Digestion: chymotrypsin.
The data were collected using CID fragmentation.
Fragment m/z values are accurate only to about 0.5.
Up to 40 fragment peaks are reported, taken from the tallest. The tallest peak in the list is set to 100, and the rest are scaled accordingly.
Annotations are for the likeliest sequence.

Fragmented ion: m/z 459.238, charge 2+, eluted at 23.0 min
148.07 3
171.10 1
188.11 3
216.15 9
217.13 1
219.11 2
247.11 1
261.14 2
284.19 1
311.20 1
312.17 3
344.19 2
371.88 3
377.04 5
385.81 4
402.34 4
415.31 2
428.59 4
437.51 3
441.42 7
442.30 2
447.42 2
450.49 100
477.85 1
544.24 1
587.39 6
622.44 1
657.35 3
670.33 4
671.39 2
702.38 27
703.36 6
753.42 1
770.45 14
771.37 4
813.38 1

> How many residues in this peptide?
It contains 8 residues.

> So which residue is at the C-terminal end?
The residue is glutamate (E).

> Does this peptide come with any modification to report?
No modification to report.

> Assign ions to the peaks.
450.49 is p-H2O++, 702.38 is y6, 770.45 is b7, 216.15 is b2, 587.39 is y5, 703.36 is y6 isotope, 402.34 is y7++, 385.81 is b7++, 771.37 is b7 isotope, 148.07 is y1, 188.11 is a2, 657.35 is b6, 261.14 is y2, 544.24 is b5

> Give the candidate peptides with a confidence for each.
NTDGRLLE (99%)